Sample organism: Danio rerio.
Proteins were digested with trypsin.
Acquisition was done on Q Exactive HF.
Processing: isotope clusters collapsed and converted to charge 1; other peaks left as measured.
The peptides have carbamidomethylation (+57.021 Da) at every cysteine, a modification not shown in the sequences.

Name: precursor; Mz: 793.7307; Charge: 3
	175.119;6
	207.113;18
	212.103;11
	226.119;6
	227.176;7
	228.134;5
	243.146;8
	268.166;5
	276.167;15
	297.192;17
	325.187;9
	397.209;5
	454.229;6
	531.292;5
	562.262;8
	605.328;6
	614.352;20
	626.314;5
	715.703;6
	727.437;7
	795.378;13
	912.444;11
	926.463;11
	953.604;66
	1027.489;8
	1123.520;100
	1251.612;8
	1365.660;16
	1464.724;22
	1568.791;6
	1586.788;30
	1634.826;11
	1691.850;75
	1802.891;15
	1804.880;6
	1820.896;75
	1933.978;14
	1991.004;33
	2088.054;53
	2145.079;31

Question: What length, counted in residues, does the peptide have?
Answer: 22 residues in total.

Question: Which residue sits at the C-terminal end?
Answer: Arginine (R).

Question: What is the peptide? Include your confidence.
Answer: AYGPGLEGGIVNKPNCFTVETR 0.99

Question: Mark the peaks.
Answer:
- 1123.520: y9
- 1691.850: y15
- 1820.896: y16
- 2088.054: y19
- 1991.004: y18
- 2145.079: y20
- 1464.724: y12
- 207.113: a2
- 1365.660: y11
- 1802.891: y16-H2O
- 276.167: y2
- 1933.978: y17
- 1634.826: y14
- 212.103: int. PN
- 325.187: int. GPGL
- 1251.612: y10
- 562.262: y9++
- 243.146: int. NK
- 605.328: y5
- 175.119: y1
- 454.229: int. PGLEG
- 626.314: y10++
- 268.166: int. PGL
- 228.134: int. GGI
- 397.209: int. PGLE

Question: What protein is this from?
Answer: Filamin-C isoform X1 (flnca, A0AC58IZ27), residues 1381 to 1402.

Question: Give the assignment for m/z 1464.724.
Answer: You are looking at y12 at m/z 1464.724, which corresponds to the last 12 residues (VNKPNCFTVETR), charge 1+.